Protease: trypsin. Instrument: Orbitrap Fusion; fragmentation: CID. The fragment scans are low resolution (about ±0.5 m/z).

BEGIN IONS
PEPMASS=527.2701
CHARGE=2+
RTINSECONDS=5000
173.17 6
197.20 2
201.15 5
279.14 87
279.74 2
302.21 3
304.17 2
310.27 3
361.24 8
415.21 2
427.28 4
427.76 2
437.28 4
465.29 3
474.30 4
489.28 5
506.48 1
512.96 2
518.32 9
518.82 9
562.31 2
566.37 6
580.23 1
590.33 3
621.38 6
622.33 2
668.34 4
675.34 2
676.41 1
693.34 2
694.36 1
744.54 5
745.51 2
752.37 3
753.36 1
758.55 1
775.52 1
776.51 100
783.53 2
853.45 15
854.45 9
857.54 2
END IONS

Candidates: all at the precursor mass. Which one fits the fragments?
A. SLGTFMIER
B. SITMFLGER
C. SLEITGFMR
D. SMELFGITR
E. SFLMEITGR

Candidate B: SITMFLGER. Number of matched b and y ions: 5 for A, 11 for B, 3 for C, 0 for D and 0 for E.

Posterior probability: 99%
Interpreted peaks: a2 173.17, b2 201.15, b3 302.21, y2 304.17, y3 361.24, b4-H2O 415.21, y7²⁺ 427.28, y4 474.30, precursor-H2O²⁺ 518.32, b5-H2O 562.31, y5 621.38, y5+i 622.33, b6-H2O 675.34, b6 693.34, b6+i 694.36, y6 752.37, y6+i 753.36, y7 853.45, y7+i 854.45